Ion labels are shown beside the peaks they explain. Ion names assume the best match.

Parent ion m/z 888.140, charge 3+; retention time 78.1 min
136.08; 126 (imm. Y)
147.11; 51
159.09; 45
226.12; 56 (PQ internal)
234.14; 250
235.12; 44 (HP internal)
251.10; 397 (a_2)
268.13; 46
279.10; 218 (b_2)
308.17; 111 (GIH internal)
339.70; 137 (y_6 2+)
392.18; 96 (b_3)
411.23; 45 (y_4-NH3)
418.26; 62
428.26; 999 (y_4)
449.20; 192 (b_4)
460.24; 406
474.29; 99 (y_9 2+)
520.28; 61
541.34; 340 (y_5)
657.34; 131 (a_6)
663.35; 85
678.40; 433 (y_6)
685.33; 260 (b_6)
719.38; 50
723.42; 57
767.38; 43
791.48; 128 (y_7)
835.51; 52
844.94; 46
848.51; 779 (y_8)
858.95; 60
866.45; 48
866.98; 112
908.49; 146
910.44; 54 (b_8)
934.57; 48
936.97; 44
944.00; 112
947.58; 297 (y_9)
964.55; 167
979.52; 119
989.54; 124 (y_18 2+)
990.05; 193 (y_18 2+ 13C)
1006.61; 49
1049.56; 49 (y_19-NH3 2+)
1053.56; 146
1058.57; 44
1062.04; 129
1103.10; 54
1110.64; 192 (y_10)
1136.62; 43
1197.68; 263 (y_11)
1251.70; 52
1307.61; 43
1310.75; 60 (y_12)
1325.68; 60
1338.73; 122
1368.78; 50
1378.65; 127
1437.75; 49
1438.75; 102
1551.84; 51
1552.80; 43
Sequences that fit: {"DYLGVHPQKQEGLSYVGIHIPVGR": "99%"}
Modifications: none | Elemental formula: C121H188N34O34 | Monoisotopic mass: 2661.4027 Da | Cleavages seen: 14 of 23 | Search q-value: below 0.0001 | Order taken from the database: D1-Y2, V5-H6, P7-Q8, K9-G12, P21-R24

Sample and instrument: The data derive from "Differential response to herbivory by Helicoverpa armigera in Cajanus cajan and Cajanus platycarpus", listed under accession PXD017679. Sample: Cajanus cajan. Recorded for this sample: material: leaf. Protein digestion was performed with trypsin. Data were collected on Q Exactive HF.